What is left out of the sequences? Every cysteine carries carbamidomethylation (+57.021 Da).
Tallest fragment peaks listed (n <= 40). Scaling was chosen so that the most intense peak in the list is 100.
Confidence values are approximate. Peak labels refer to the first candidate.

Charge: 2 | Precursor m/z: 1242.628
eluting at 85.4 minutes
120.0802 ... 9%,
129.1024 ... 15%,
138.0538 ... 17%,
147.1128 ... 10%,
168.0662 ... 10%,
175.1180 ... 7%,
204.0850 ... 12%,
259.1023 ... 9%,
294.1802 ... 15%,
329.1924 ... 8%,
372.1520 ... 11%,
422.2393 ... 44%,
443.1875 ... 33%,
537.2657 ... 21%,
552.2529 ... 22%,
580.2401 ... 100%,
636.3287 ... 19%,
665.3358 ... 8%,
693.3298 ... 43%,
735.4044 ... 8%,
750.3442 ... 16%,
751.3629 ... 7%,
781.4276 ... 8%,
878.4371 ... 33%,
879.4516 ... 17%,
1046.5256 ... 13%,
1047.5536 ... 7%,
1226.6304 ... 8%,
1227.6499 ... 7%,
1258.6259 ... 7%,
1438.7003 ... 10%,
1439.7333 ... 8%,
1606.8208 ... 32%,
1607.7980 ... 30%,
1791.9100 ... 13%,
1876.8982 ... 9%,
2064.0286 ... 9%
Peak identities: 147.11 = y1+, 294.18 = y2+, 422.24 = y4+, 537.27 = y5+, 636.33 = y6+, 735.40 = y7+, 1226.63 = y12+, 1438.70 = y14+, 1606.82 = y16+, 1791.91 = y18+, 372.15 = b4+, 443.19 = b5+, 580.24 = b6+, 693.33 = b7+, 750.34 = b8+, 878.44 = b9+, 1046.53 = b11+, 1258.63 = b13+, 129.10 = y1-H2O+, 552.25 = a6+, 665.34 = a7+, 259.10 = internal SGN, 120.08 = immonium F
Best hit: [Acetyl]-ASGNAHIGKPAPDFTATAVVDGAFK (confident)
Modifications: acetylation on the N-terminus
Molecular formula: C111H170N30O35
Share of listed intensity explained: 76%
Backbone bonds with an ion: 14 of 24
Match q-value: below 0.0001
Observed mass: 2483.241 Da

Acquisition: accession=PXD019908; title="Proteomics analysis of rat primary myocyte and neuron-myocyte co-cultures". The material is from Rattus norvegicus. Digestion of the proteins employed trypsin. Note that the instrument was Q Exactive.